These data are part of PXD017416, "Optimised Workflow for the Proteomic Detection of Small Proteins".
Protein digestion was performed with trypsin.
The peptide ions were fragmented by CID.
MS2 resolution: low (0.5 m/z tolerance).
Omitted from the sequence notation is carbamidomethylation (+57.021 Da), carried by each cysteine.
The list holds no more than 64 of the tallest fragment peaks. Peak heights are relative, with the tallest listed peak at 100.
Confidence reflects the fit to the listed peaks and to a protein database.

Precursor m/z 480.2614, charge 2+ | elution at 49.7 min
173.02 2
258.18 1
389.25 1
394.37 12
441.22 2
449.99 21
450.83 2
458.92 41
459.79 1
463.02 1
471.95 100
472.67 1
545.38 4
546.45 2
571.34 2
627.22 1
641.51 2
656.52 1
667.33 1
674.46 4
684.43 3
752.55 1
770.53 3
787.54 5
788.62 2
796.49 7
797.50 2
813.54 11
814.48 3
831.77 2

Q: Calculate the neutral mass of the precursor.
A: In daltons, 958.508, from (m/z − 1.00728) × 2.

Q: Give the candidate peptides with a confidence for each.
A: (+43.01)-ELERLEK (very likely, 90%)

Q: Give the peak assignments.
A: {"389.25": "y3", "394.37": "y6^2+", "545.38": "y4", "571.34": "b4", "674.46": "y5", "684.43": "b5", "770.53": "y6-NH3", "787.54": "y6", "788.62": "y6 isotope", "796.49": "b6-NH3", "797.50": "b6-NH3 isotope", "813.54": "b6", "814.48": "b6 isotope"}

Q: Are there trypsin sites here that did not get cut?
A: n = 1; after R4.

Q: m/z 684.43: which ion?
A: m/z 684.43, ion b5, the first 5 residues (ELERL), charge 1+.